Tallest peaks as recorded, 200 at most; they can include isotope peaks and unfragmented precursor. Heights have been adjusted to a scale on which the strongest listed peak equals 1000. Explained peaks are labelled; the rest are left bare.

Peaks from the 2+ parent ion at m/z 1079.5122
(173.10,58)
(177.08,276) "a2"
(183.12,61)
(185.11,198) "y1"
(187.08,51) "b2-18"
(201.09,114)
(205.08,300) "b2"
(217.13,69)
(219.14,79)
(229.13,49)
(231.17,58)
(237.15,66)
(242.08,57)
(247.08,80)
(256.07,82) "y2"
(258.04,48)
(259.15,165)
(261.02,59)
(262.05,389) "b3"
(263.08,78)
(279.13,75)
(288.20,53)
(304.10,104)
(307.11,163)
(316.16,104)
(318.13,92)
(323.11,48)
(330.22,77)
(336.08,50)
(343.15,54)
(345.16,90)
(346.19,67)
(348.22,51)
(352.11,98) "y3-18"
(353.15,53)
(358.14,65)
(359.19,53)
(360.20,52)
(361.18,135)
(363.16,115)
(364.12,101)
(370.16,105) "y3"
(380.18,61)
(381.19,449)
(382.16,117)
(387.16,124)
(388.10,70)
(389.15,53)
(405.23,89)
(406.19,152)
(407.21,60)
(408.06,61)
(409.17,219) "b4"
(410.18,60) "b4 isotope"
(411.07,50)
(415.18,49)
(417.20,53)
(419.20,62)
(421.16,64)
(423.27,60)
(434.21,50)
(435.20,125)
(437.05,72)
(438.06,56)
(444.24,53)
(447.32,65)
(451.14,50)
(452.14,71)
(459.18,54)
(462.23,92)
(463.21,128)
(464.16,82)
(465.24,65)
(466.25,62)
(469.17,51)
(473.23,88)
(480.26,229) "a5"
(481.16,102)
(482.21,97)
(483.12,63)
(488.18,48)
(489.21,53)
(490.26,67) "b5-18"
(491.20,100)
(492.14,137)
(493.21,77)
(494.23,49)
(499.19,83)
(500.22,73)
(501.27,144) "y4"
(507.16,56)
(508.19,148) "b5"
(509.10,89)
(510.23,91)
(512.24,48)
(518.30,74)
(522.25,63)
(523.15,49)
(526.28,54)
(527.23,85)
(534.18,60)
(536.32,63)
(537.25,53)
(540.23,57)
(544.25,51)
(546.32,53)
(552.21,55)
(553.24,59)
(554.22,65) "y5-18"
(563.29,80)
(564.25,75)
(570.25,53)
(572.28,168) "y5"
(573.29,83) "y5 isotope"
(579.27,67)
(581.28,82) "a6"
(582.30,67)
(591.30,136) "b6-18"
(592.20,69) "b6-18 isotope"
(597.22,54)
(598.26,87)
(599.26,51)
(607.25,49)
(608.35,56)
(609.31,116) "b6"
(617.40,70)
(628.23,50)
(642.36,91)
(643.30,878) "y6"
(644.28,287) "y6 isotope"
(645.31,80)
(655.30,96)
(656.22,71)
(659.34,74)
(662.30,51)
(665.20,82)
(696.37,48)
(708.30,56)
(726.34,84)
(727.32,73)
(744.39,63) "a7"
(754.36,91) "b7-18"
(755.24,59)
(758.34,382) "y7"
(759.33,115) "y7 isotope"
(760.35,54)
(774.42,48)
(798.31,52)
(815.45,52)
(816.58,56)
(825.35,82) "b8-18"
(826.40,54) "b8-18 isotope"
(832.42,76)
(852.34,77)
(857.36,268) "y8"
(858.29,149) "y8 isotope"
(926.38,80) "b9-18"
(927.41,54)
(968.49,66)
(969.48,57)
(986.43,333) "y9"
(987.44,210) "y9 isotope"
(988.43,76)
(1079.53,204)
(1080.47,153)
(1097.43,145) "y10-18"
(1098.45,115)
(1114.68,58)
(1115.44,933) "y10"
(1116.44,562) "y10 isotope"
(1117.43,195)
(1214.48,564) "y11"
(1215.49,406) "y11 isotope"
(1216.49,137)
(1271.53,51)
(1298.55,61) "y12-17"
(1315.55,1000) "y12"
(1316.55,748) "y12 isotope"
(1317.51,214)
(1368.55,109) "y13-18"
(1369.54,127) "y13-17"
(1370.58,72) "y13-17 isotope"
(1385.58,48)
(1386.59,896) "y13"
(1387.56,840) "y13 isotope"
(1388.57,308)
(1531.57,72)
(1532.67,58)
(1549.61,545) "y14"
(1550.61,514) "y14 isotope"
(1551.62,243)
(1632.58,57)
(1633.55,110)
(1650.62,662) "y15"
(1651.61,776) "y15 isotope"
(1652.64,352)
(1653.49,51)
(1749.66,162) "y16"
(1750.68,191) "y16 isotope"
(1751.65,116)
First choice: GFGFVTYATVEEVDAAMNAR(+10) (confidence 99%)
Elemental formula: C89[13C]6H142N20[15N]4O31S | Calculated mass: 2157.0076 Da | Precursor mass error: +1.0 ppm | Residues the ladder does not order: G1-F2

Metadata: The sample was taken from Homo sapiens. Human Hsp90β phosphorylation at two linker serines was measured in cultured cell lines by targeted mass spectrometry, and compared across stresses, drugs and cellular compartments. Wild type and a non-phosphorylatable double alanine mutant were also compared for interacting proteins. Note that the instrument was Orbitrap Fusion. Fragment masses are of low resolution, good to about 0.5 m/z.